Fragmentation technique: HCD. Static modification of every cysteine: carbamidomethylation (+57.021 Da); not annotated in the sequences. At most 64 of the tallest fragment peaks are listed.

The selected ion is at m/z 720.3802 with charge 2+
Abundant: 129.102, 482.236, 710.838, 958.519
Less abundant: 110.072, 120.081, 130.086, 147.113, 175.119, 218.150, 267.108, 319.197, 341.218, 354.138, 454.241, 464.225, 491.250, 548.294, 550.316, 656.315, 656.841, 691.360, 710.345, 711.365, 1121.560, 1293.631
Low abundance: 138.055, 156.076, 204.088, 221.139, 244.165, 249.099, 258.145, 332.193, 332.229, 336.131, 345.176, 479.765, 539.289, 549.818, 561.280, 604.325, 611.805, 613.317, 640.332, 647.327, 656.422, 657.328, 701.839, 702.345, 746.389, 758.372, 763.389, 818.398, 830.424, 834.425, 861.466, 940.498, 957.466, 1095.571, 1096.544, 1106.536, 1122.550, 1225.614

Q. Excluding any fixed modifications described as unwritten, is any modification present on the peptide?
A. Negative.

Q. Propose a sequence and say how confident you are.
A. KSEHPGLSIGDTAK
ID confidence: confident

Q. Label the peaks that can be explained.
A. immonium H 110.072, y1-18 129.102, y1-17 130.086, y1 147.113, y2 218.150, internal EH-18 249.099, internal GLS 258.145, internal EH 267.108, y3 319.197, internal SEH-18 336.131, b3 345.176, internal SEH 354.138, a4 454.241, b4-18 464.225, y10(2+) 479.765, b4 482.236, y5 491.250, y11-18(2+) 539.289, y11(2+) 548.294, b11(2+) 561.280, y6 604.325, b12(2+) 611.805, b13(2+) 647.327, y7 691.360, p-18(2+) 711.365, y9 861.466, y10-18 940.498, y10 958.519, y11 1095.571, b11 1121.560, b13 1293.631

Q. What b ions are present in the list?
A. b3, b4, b11, b12 and b13.